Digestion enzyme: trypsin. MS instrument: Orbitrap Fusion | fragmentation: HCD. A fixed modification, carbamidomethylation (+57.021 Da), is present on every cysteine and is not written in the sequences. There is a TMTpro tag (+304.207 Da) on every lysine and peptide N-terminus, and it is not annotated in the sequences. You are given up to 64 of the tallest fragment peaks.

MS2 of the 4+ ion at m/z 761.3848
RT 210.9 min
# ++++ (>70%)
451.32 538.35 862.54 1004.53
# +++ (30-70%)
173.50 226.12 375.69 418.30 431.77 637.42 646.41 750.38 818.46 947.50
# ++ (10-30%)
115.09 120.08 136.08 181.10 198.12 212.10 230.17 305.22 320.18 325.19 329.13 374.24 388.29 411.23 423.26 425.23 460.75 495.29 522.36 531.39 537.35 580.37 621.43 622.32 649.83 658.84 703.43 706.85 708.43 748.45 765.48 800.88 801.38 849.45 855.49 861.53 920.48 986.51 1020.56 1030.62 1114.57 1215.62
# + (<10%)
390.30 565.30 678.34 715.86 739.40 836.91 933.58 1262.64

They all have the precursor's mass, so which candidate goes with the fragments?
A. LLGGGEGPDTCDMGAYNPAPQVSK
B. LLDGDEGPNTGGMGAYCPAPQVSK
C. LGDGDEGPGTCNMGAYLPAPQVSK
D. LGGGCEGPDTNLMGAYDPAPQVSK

(B)

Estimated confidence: 0.99
Peak identities:
451.32	y1
538.35	y2
637.42	y3
765.48	y4
862.54	y5
431.77	y5++
933.58	y6
1030.62	y7
418.30	b1
531.39	b2
646.41	b3
703.43	b4
818.46	b5
947.50	b6
1004.53	b7
1215.62	b9
748.45	y4-NH3
374.24	y4-H2O++
423.26	y5-NH3++
986.51	b7-H2O
390.30	a1
198.12	internal PQ-CO
212.10	internal PN
226.12	internal PQ
325.19	internal PQV
329.13	internal CPA
136.08	imm(Y)
305.22	whole tag